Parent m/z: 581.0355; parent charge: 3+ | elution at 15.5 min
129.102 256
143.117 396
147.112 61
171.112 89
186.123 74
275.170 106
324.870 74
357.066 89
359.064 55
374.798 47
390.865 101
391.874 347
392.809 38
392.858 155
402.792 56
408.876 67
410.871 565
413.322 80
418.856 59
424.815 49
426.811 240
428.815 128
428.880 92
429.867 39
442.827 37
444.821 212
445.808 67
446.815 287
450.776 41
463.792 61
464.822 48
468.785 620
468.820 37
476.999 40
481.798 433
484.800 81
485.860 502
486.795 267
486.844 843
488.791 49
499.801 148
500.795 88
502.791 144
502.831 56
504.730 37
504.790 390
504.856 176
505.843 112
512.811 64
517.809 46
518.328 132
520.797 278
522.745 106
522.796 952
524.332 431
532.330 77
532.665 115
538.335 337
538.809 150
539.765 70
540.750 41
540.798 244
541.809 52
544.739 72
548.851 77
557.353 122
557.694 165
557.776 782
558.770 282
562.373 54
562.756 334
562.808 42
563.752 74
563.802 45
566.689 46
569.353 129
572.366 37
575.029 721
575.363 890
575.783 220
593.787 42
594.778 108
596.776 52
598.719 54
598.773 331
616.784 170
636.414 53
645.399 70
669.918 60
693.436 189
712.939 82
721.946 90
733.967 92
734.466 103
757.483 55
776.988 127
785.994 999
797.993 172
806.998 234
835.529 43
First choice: AVGKNKRLTKGGKKGAK
Confidence in the match: very high, 99%
Modifications: none | Formula: C75H141N27O20 | Monoisotopic mass: 1740.0846 Da | Precursor error: +0.0 ppm | Matched intensity: 28% | Backbone bonds with an ion: 11 of 16 | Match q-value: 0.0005 | Species: Homo sapiens | Observed mass: 1740.085 Da | Residues the ladder does not order: R7-T9, G11-K13, G15-A16
Annotation: 147.11 = y1; 275.17 = y3; 645.40 = y7; 572.37 = y11²⁺; 636.41 = y12²⁺; 693.44 = y13²⁺; 757.48 = y14²⁺; 785.99 = y15²⁺; 524.33 = y15³⁺; 835.53 = y16²⁺; 557.35 = y16³⁺; 171.11 = b2; 484.80 = b9²⁺; 548.85 = b10²⁺; 669.92 = b13²⁺; 733.97 = b14²⁺; 797.99 = b16²⁺; 129.10 = y1-H2O; 776.99 = y15-H2O²⁺; 143.12 = a2; 575.03 = precursor-H2O³⁺; 575.36 = precursor-NH3³⁺; 734.47 = b14²⁺ isotope

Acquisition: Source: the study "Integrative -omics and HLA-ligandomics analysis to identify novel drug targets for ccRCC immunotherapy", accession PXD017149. Sample origin: Homo sapiens. Enzyme: none (no digestion step). MS instrument: LTQ Orbitrap | fragmentation: HCD.